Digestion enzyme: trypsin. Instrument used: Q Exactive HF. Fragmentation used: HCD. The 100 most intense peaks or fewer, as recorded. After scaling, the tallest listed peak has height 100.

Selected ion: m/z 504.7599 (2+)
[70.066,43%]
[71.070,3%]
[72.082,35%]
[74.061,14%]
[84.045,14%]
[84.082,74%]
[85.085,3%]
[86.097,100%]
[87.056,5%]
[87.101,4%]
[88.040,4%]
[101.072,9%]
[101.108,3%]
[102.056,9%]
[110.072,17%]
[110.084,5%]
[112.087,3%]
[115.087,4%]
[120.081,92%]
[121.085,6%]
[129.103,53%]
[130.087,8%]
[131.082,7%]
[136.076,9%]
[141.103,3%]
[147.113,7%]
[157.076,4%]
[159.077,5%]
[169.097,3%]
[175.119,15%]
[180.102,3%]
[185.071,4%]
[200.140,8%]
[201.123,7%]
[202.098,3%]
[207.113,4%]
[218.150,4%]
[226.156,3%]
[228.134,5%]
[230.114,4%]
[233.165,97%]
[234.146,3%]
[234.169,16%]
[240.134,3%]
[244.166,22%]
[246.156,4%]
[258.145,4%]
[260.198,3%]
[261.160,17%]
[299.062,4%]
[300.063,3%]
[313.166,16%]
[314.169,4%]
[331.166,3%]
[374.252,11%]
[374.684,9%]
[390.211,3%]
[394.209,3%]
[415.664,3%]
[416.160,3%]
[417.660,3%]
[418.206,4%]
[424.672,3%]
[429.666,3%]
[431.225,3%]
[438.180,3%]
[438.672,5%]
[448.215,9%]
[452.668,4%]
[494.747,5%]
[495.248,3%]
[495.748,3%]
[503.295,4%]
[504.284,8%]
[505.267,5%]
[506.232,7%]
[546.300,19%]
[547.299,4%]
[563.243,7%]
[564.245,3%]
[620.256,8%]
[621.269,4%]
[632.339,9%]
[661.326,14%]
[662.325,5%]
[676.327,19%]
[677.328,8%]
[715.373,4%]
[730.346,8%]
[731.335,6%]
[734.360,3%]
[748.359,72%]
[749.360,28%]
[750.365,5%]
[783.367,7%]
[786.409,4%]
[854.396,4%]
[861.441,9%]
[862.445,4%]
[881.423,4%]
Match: FLSDGDRAK
Estimated confidence: 99%
Formula: C43H69N13O15
Calculated mass: 1007.5036 Da
Precursor mass error: +1.6 ppm
Matched intensity: 61%
Backbone bonds with an ion: 7 of 8
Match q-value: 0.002
Peak labels: 84.082 [K-NH3 immonium], 85.085 [K-NH3 immonium isotope], 86.097 [L/I immonium], 87.101 [L/I immonium isotope], 88.040 [D immonium], 101.108 [K immonium], 112.087 [R-NH3 immonium], 120.081 [F immonium], 121.085 [F immonium isotope], 129.103 [y1-H2O], 130.087 [y1-NH3], 147.113 [y1], 200.140 [y2-H2O], 201.123 [y2-NH3], 218.150 [y2], 233.165 [a2], 234.169 [a2 isotope], 261.160 [b2], 331.166 [y6 2+], 374.252 [y3], 374.684 [y7 2+], 431.225 [y8 2+], 546.300 [y5], 547.299 [y5 isotope], 661.326 [y6], 662.325 [y6 isotope], 730.346 [y7-H2O], 731.335 [y7-NH3], 748.359 [y7], 749.360 [y7 isotope], 750.365 [y7 2nd isotope], 861.441 [y8], 862.445 [y8 isotope]